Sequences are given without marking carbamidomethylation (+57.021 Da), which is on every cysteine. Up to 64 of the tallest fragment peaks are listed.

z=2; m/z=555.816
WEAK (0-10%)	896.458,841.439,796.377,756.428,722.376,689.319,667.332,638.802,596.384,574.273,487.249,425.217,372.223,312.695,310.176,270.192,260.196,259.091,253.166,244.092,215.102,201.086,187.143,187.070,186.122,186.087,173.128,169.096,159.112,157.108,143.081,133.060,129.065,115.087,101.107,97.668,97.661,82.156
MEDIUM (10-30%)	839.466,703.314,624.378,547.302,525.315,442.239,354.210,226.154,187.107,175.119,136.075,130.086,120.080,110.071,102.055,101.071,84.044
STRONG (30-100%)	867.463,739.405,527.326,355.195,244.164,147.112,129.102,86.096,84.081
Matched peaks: y1 147.112, y2 244.164, y3 372.223, y4 487.249, y8 841.439, b2 270.192, b5 525.315, b6 624.378, b6²⁺ 312.695, b7 739.405, b8 867.463, y1-H2O 129.102, y1-NH3 130.086, y2-H2O 226.154, y3-H2O 354.210, y3-NH3 355.195, b2-NH3 253.166, b7-NH3 722.376, a6 596.384, a8 839.466, precursor-NH3²⁺ 547.302, internal-VN(+0.98)-CO 187.107, internal-VN(+0.98) 215.102, internal-N(+0.98)Q 244.092, imm. Q-NH3 84.044, imm. K-NH3 84.081, imm. L/I 86.096, imm. Q 101.071, imm. K 101.107
Possible identities:
* RLPSAVN(+0.98)QPK (very strong, 99%)
Chemical formula: C48H83N15O15
Calculated monoisotopic mass: 1109.6193 Da
Explained intensity: 70%
Cleavages seen: 6 of 9
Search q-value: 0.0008
Neutral mass: 1109.617 Da
Order not fixed by the main ion series: R1-L2, P3-A5

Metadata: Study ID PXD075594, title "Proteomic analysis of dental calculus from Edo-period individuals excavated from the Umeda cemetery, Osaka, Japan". Experimental condition: organism: Homo sapiens; material: dental calculus (archaeological). Peptides were produced with trypsin as the protease. Fragmentation: HCD; instrument: Q Exactive Plus.